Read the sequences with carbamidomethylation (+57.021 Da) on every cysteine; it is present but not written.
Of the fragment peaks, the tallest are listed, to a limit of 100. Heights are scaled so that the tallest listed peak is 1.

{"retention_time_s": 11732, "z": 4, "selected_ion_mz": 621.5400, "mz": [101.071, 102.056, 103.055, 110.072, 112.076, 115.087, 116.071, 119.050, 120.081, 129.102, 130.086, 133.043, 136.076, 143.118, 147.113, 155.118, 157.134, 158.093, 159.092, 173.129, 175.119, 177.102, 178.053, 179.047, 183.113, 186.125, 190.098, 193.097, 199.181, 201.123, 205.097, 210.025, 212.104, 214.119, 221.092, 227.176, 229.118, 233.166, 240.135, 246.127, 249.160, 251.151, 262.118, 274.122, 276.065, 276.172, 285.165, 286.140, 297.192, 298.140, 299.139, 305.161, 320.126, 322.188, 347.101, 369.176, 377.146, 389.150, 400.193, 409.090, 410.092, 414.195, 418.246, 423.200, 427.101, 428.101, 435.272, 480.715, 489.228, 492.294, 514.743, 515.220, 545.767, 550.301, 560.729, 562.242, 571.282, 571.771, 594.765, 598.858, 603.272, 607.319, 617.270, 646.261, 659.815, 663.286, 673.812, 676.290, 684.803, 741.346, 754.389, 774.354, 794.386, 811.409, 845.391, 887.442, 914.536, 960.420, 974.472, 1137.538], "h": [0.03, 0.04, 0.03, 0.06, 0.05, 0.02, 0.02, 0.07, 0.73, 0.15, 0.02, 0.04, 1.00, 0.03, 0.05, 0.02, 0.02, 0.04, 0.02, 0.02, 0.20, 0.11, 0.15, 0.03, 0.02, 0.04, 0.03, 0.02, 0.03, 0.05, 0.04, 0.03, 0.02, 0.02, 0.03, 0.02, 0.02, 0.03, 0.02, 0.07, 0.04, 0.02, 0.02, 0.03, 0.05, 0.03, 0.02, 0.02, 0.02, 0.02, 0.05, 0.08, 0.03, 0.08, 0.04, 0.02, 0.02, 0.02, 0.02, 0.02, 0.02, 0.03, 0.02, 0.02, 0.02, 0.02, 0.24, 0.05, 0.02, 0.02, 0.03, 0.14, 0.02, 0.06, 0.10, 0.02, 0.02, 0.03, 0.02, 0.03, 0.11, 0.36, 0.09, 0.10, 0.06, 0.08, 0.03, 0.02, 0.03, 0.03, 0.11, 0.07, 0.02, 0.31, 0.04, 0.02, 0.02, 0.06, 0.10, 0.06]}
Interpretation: AGRDDMKADCILYYGFGDIFR (almost certain, 99%)
Backbone bonds with an ion: 18 of 20
Protein match: ATP-dependent DNA helicase Q1 (RECQL, P46063)
Species: Homo sapiens
Precursor neutral mass: 2482.131 Da
Order taken from the database: A1-R3
Peak assignments: 136.076 imm. Y, 120.081 imm. F, 607.319 y5, 811.409 y7, 435.272 y3, 175.119 y1, 515.220 b5, 754.389 y6, 177.102 internal GF-CO, 974.472 y8, 646.261 b6, 560.729 b10++, 617.270 b11++, 322.188 y2, 305.161 y2-NH3, 774.354 b7, 246.127 internal CI-CO, 550.301 y4, 1137.538 y9, 960.420 b9, 276.065 internal DC, 201.123 internal DI-CO, 480.715 b9++, 158.093 y1-NH3, 347.101 internal ADC, 133.043 imm. C(cam), 205.097 internal GF, 845.391 b8, 673.812 b12++, 274.122 internal CI, 320.126 internal FGD, 199.181 internal IL-CO, 101.071 a2, 414.195 b8-H2O++, 221.092 internal YG, 286.140 internal GDI, 389.150 internal DCI, 423.200 b8++, 400.193 b4, 262.118 internal GFG, 418.246 y3-NH3, 377.146 internal GFGD, 227.176 internal IL, 285.165 b3, 229.118 internal DI, 794.386 y7-NH3, 193.097 internal YG-CO

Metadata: Sample organism: Homo sapiens. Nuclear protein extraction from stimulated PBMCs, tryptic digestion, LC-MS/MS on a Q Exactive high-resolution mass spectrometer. Sample details: material: peripheral blood mononuclear cells; treatment: inflammatory stimulation; extract: nuclear proteins; method: Q Exactive LC-MS/MS. Protein cleavage by trypsin. These are HCD spectra.